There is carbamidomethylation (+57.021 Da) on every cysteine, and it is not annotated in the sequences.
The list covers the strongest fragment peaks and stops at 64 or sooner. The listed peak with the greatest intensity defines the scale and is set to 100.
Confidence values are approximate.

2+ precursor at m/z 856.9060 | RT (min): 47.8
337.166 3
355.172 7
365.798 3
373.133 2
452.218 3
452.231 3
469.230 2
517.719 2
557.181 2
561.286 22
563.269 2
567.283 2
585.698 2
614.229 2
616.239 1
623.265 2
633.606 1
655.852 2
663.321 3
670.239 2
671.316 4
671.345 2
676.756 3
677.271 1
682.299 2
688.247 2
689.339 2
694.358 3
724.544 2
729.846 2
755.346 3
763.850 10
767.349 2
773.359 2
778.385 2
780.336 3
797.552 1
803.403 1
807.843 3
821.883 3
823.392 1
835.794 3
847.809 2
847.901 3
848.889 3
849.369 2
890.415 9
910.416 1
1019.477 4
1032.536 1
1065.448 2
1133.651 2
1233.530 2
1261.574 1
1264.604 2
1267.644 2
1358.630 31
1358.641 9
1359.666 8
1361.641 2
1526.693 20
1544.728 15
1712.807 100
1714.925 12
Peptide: APWPELENSQPTSEK
Probability correct: 0.99
Elemental formula: C75H113N19O27; Precursor error: -4.6 ppm; Bonds covered: 7 of 14; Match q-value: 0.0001; Protein match: Sodium-dependent phosphate transport protein 2B (SLC34A2, Q27960); Taxon: Bos taurus; Precursor neutral mass: 1711.797 Da; Order not shown by the fragments: A1-P2, E5-L6, N8-S9, P11-K15
Assignments:
1712.807	precursor
561.286	y5
1526.693	y13-H2O
1544.728	y13
763.850	y13-H2O++
890.415	y8
1358.641	y12
355.172	b3
671.316	y12-NH3++
1019.477	y9
694.358	b6
337.166	b3-H2O
847.901	precursor-H2O++
452.231	b4
671.345	y6-H2O
563.269	b5-H2O
689.339	y6
469.230	PELE internal
1261.574	y11
823.392	b7

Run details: The sample material stems from Bos taurus. Sample details: strain: Holstein (donor dams); material: pooled embryos; setting: developed in vivo; time: blastocyst. Protease: trypsin. Which instrument? timsTOF Pro.